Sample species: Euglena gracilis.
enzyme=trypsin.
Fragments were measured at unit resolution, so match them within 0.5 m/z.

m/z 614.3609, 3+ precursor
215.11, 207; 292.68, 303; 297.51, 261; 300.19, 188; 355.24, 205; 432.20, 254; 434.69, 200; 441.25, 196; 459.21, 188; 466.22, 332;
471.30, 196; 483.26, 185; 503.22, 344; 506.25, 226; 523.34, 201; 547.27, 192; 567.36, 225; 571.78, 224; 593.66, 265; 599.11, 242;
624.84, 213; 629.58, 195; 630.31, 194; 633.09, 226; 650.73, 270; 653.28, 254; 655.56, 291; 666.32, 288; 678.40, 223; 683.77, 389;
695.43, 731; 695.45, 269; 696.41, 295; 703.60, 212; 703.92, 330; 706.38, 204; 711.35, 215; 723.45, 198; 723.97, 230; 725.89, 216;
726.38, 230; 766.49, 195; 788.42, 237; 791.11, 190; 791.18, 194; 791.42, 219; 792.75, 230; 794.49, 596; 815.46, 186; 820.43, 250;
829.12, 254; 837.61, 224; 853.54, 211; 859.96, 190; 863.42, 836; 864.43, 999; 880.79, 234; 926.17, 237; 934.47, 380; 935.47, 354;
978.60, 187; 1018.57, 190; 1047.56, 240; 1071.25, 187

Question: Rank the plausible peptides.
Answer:
* LGLVALQVIAPLEYWR: 0.99

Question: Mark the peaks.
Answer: a4 355.24 | y6 2+ 432.20 | y3-H2O 506.25 | b6 567.36 | y4 653.28 | b7-NH3 678.40 | b7 695.43 | y5 or a8 766.49 | b8 794.49 | y6 863.42 | y15 2+ 864.43 | y7 934.47 | b10 978.60 | y8 1047.56

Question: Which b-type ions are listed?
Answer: b6, b7, b8 and b10.

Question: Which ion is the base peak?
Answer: It is y15 2+ at m/z 864.43: the last 15 residues (GLVALQVIAPLEYWR), charge 2+.